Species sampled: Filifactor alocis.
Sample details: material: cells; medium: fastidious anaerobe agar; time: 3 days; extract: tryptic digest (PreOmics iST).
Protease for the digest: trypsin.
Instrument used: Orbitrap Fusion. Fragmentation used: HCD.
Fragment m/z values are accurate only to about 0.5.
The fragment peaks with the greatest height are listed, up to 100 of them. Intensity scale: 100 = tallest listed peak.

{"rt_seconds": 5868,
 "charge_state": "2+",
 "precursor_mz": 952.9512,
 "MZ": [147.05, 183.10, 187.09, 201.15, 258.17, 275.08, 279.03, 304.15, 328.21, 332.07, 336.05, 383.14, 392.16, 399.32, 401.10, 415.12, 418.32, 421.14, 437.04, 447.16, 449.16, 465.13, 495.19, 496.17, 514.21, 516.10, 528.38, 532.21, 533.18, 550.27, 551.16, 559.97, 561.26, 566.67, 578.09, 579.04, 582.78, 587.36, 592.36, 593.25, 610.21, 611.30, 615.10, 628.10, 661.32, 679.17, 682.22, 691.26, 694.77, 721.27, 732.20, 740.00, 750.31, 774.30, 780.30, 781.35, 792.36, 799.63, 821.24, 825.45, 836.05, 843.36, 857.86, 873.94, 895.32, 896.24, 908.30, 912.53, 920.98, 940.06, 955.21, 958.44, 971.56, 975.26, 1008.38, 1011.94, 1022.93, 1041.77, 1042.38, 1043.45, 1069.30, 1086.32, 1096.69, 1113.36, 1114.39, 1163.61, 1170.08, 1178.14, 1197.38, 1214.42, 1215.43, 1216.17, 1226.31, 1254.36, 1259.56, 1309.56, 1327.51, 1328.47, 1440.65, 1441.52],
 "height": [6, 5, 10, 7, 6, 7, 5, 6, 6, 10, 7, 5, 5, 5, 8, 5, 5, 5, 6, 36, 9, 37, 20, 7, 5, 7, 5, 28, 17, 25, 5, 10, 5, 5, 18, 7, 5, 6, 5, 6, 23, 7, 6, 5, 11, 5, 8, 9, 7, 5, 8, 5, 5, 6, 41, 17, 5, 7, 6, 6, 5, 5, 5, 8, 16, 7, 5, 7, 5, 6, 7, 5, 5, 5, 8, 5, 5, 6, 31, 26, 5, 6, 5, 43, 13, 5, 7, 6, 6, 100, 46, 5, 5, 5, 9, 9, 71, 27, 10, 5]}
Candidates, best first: {"EGYDIITAFDGLDGYQK": "99%"}
Calculated mass: 1903.8840 Da; Precursor mass error: +2.0 ppm; Explained intensity: 63%; Bond coverage: 12 of 16; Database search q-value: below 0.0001; Taxon: Filifactor alocis; Neutral mass: 1903.888 Da
Marked peaks: 147.05 y1, 187.09 b2, 275.08 y2, 332.07 b3-H2O, 421.14 y3-NH3, 437.04 a4, 447.16 b4-H2O, 465.13 b4, 495.19 y4, 496.17 y4 isotope, 550.27 a5, 578.09 b5, 579.04 b5 isotope, 593.25 y5-NH3, 610.21 y5, 611.30 y5 isotope, 691.26 b6, 774.30 b7-H2O, 780.30 y7, 781.35 y7 isotope, 792.36 b7, 895.32 y8, 896.24 y8 isotope, 1042.38 y9, 1043.45 y9 isotope, 1113.36 y10, 1114.39 y10 isotope, 1214.42 y11, 1215.43 y11 isotope, 1309.56 y12-H2O, 1327.51 y12, 1328.47 y12 isotope, 1440.65 y13, 1441.52 y13 isotope